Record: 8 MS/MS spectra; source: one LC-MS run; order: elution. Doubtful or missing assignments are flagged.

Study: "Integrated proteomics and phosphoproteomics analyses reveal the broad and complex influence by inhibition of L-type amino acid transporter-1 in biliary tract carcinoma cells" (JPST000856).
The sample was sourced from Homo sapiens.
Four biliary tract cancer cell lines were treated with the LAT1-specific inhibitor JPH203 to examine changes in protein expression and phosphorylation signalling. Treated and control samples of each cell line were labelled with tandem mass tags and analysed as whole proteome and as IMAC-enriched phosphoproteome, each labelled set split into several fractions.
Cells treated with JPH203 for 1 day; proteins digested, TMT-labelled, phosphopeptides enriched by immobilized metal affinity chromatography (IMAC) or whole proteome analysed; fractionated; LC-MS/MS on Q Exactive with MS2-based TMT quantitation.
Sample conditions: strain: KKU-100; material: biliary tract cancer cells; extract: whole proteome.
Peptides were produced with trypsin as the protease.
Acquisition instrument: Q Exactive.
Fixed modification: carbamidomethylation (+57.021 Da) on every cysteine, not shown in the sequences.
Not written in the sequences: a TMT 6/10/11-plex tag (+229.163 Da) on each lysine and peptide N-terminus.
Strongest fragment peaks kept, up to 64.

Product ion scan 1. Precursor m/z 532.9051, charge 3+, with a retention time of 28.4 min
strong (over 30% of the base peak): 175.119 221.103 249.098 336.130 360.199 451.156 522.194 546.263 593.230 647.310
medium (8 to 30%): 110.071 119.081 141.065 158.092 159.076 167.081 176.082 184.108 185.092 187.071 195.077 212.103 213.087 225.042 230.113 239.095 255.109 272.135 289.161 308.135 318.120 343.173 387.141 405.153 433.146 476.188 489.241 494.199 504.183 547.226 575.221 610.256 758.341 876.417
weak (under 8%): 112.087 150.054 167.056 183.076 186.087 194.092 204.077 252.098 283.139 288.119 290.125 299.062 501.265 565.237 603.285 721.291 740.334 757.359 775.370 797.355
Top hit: unknown

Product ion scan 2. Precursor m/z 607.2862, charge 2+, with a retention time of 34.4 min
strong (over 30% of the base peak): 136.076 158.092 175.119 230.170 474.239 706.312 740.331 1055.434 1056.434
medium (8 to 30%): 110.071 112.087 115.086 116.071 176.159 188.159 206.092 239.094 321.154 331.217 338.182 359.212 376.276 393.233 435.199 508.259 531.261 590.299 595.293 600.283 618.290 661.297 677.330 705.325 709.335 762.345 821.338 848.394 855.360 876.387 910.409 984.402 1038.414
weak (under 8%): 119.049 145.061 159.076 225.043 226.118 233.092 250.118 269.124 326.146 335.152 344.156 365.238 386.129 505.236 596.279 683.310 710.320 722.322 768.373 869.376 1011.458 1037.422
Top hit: EDGSSGNYR [secure, 99%]
Matched peaks:
  175.119 y1
  230.170 cleaved tag
  136.076 imm(Y)
  740.331 y7
  158.092 y1-17
  474.239 b2
  876.387 b7
  762.345 b6
  112.087 imm(R-17)
  618.290 b4
  531.261 b3
  359.212 b1
  855.360 y8
  321.154 y2-17
  705.325 b5
  331.217 a1
  590.299 a4
  600.283 b4-18
  435.199 y3-17
  677.330 a5
  848.394 a7
  338.182 y2
  722.322 y7-18
  145.061 internal-GS
  596.279 y5
  683.310 y6

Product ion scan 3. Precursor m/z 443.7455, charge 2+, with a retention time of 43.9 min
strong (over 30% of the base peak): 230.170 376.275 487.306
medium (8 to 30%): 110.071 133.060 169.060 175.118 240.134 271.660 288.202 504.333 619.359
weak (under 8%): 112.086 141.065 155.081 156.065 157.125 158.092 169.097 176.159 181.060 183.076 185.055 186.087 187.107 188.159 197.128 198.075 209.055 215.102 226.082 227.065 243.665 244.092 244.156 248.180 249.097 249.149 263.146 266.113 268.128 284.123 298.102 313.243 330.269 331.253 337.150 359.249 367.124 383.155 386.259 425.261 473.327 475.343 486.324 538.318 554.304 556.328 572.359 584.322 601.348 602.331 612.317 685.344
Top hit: unassigned

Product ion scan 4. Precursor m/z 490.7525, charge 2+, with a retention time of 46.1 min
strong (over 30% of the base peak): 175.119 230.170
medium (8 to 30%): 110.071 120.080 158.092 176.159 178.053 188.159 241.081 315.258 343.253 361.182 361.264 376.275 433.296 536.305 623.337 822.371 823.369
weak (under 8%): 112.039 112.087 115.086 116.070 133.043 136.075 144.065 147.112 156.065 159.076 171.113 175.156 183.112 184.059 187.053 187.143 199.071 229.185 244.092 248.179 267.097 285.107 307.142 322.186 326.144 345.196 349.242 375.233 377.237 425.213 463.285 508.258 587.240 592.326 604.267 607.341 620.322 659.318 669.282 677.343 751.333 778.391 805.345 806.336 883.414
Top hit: GADFGER [favoured, 65%]
Matched peaks:
  230.170 cleaved tag
  175.119 y1
  158.092 y1-17
  120.080 imm(F)
  361.182 y3
  620.322 b4
  677.343 b5
  112.087 imm(R-17)
  592.326 a4

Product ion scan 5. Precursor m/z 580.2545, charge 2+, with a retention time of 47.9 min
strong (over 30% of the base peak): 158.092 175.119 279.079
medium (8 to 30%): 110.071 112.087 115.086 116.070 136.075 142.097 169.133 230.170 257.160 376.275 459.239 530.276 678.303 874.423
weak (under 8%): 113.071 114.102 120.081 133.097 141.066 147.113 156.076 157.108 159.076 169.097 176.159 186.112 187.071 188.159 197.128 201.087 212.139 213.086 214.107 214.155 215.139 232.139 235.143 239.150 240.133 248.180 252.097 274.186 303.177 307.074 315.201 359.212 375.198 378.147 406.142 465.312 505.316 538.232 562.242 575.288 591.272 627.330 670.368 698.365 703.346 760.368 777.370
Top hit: no confident match

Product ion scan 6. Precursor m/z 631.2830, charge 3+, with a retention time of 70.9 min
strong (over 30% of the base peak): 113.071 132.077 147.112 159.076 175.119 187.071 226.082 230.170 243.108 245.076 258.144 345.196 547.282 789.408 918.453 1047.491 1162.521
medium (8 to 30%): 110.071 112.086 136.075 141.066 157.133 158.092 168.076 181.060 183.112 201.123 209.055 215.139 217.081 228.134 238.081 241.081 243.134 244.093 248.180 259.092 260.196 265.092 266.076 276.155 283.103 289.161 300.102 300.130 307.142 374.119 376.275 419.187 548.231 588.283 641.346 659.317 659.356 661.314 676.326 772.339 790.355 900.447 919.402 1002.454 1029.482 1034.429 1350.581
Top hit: no peptide assigned

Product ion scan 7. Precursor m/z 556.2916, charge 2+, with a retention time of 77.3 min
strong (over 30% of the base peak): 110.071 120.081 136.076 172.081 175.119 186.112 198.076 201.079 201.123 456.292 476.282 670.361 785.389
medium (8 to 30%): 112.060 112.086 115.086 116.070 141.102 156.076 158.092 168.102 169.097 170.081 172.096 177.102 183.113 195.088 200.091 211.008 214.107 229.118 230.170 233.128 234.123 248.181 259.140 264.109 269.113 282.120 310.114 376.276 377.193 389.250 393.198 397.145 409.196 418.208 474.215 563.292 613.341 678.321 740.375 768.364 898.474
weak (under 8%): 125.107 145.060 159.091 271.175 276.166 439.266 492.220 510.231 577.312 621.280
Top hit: not identified

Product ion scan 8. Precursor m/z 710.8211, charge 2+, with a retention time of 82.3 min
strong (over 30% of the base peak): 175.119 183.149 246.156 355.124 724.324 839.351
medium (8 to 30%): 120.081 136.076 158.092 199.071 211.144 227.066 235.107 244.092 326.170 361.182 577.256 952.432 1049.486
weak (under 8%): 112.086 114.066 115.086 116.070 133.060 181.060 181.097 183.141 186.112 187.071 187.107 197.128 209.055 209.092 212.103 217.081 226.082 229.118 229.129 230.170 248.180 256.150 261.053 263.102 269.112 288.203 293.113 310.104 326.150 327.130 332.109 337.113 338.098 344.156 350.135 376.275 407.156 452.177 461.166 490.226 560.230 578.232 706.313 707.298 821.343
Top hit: not identified